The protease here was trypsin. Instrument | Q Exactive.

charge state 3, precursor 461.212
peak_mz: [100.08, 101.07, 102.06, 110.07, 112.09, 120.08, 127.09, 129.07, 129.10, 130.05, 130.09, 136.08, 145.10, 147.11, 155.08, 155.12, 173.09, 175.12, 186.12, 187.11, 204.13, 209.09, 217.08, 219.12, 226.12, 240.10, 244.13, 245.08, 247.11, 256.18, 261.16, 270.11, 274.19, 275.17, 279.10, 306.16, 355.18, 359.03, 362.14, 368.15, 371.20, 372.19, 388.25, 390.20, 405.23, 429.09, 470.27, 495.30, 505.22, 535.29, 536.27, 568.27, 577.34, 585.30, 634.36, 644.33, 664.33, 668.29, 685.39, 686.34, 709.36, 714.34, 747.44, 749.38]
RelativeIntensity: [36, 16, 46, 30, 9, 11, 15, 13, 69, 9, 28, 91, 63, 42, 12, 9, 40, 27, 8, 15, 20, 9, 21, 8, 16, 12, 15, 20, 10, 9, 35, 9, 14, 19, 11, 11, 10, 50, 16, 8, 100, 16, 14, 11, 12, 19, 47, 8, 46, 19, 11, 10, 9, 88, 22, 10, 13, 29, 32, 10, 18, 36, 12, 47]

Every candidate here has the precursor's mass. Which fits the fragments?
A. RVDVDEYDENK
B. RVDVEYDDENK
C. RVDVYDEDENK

RVDVDEYDENK, choice A. Per candidate, the matched b and y ions number 10 for A, 7 for B and 7 for C.

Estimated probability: 0.99
Fragment ions: imm(E) 102.06 | imm(R-NH3) 112.09 | b2-NH3++ 120.08 | y1-H2O 129.10 | y1-NH3 130.09 | imm(Y) 136.08 | y1 147.11 | y2-NH3 244.13 | b2 256.18 | y2 261.16 | b3 371.20 | y3-H2O 372.19 | y3 390.20 | b4 470.27 | y4 505.22 | b5-NH3 568.27 | b5 585.30 | y5 668.29 | a6 686.34 | b6 714.34